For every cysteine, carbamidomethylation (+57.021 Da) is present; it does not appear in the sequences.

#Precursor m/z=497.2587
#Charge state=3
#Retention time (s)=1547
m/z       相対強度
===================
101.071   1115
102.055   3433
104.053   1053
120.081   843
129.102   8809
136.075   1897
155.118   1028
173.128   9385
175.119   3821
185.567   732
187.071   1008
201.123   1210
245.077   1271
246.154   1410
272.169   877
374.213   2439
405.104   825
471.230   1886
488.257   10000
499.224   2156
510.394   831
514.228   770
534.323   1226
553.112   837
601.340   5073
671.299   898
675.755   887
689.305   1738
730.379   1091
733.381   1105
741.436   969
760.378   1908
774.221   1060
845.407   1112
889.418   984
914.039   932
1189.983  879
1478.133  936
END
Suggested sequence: SLKSTQDEINQAR, probability 0.99
Calculated monoisotopic mass: 1488.7532 Da
Precursor mass error: +0.7 ppm
Bond coverage: 8 of 12
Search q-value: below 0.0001
Peaks accounted for:
488.26 y4
173.13 a2
601.34 y5
175.12 y1
102.06 Imm-E
374.21 y3
760.38 b7
471.23 y4-17
246.15 y2
245.08 int. DE
201.12 b2
101.07 Imm-Q
845.41 y7
730.38 y6
889.42 b8

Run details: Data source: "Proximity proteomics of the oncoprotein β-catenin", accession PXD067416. The origin of the sample is Homo sapiens. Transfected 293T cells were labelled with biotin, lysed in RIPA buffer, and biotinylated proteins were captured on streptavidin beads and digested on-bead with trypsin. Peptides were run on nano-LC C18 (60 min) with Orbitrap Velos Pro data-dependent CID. Conditions of this sample: strain: HEK293T; material: cells, streptavidin pull-down of biotinylated proteins; treatment: biotin; dose: 500 µM biotin; time: 3 h biotin labelling; medium: DMEM with 10% fetal bovine serum. Enzyme: trypsin. The mass spectrometer used was LTQ Orbitrap Velos, with HCD as the fragmentation method.